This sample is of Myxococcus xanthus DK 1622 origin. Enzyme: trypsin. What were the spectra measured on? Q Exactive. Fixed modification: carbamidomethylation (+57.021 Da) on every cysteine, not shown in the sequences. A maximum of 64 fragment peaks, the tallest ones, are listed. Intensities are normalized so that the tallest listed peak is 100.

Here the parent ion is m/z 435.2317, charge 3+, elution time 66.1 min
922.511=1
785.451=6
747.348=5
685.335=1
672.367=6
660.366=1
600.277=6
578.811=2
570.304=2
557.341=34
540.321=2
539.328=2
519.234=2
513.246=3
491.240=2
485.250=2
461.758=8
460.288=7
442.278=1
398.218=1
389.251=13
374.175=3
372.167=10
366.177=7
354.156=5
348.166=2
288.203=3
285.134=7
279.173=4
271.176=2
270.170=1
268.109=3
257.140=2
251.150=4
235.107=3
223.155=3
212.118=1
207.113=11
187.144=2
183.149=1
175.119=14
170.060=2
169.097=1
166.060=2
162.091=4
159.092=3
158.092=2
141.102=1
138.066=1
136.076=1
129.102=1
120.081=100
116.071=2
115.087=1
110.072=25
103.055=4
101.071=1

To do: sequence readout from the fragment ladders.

With m/z 435.2317 and charge 3+, the precursor has a neutral mass of 1302.673 Da.

Here is the y series, read from the C-terminus and starting from water plus a proton (19.018):
y1 175.119: +156.101 = R
y2 288.203: +113.084 = L/I
y3 389.251: +101.048 = T
y4 460.288: +71.037 = A
y5 557.341: +97.053 = P
y6 672.367: +115.026 = D
y7 785.451: +113.084 = L/I
y8 922.511: +137.060 = H
The whole peptide (MH+) lies 381.17 above the last y ion, matching residues left unassigned

From the N-terminus, the b series, with one proton (1.007) as its origin:
b2 235.107: +234.100 = maybe A + Y, or F + S, or H + P; order not shown
b4 519.234: +284.127 = maybe F + H; order not shown
b6 747.348: +228.114 = maybe D + L/I, or E + V; order not shown

From b 235.107, y 922.511 and the neutral mass: 147.07 = F

These steps get as far as <234.100>FHLDPATLR, leaving the gaps open. L is written for L/I.

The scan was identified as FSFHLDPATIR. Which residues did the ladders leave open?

FS weighs 234.100, for the gap of 234.100.
Whole peptide: calculated 1302.672 Da, measured 1302.673.

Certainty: confident
Peak assignments: 175.119 [y1], 288.203 [y2], 389.251 [y3], 460.288 [y4], 557.341 [y5], 279.173 [y5 2+], 672.367 [y6], 785.451 [y7], 922.511 [y8], 461.758 [y8 2+], 578.811 [y10 2+], 235.107 [b2], 519.234 [b4], 747.348 [b6], 374.175 [b6 2+], 158.092 [y1-NH3], 271.176 [y2-NH3], 442.278 [y4-H2O], 539.328 [y5-H2O], 270.170 [y5-H2O 2+], 207.113 [a2], 491.240 [a4], 141.102 [int. PA-CO], 169.097 [int. PA], 223.155 [int. HL-CO], 251.150 [int. HL], 257.140 [int. FH-CO], 285.134 [int. FH], 354.156 [int. SFH-H2O], 366.177 [int. HLD], 372.167 [int. SFH], 398.218 [int. FHL], 485.250 [int. SFHL], 513.246 [int. FHLD], 110.072 [Imm-H], 120.081 [Imm-F]